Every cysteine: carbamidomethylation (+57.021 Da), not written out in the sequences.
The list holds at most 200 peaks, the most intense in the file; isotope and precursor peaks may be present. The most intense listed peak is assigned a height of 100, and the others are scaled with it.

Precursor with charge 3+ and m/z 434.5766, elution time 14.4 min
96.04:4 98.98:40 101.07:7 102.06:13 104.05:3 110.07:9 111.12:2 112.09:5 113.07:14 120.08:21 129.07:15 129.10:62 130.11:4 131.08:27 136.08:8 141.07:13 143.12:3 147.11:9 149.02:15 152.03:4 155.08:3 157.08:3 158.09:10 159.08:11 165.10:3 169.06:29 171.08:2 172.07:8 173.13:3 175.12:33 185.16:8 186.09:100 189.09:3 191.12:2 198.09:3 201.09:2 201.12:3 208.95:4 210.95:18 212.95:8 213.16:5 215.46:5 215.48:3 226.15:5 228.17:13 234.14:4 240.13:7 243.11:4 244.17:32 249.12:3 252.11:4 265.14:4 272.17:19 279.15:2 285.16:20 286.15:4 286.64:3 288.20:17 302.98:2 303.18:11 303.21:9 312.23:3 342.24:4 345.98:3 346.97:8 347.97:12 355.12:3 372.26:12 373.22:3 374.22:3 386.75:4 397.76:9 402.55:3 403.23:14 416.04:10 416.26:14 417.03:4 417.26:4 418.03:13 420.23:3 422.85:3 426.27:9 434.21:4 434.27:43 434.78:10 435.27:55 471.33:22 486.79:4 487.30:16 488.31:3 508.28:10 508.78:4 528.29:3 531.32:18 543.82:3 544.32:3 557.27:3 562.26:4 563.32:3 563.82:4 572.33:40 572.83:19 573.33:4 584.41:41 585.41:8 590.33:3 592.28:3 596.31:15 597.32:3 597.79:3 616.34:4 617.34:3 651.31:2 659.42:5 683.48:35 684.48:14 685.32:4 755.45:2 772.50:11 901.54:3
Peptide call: GTGNAELKLDRK
Confidence in the match: 99%
Next best: nothing close
Molecular formula: C54H96N18O19; Calculated mass: 1300.7099 Da; Error: -1.5 ppm; Bond coverage: 9 of 11; Protein: Transcription termination factor Rho (rho, Q0RD98); Position in protein: 704-715; Taxon: Frankia alni; Neutral mass: 1300.708 Da; Order taken from the database: G1-T2, L9-D10
Explained peaks:
* 129.10 = y(1)-H2O
* 572.33 = y(10) 2+
* 131.08 = a(2)
* 572.83 = y(10) 2+ iso1
* 531.32 = y(4)
* 141.07 = b(2)-H2O
* 102.06 = immonium E
* 159.08 = b(2)
* 772.50 = y(6)
* 303.21 = y(2)
* 147.11 = y(1)
* 659.42 = y(5)
* 112.09 = immonium R-NH3
* 386.75 = y(6) 2+
* 130.11 = y(1)-H2O iso1
* 573.33 = y(10) 2+ iso2
* 486.79 = y(8) 2+
* 563.82 = y(10)-NH3 2+
* 563.32 = y(10)-H2O 2+
* 544.32 = y(9) 2+ iso1
* 543.82 = y(9) 2+
* 901.54 = y(7)
* 198.09 = b(3)-H2O
Another precursor seems to contribute: AEREAQEALQR/3 at m/z 434.22, with y(1) 175.12, b(2) 201.09, y(2) 303.18, y(3) 416.26, y(4) 487.30, y(5) 616.34, b(6) 685.32

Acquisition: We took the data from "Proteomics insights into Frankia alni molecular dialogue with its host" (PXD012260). The sample comes from Frankia alni ACN14a. Sample conditions: strain: ACN14a. Proteolysis was carried out with trypsin. Spectra from Q Exactive.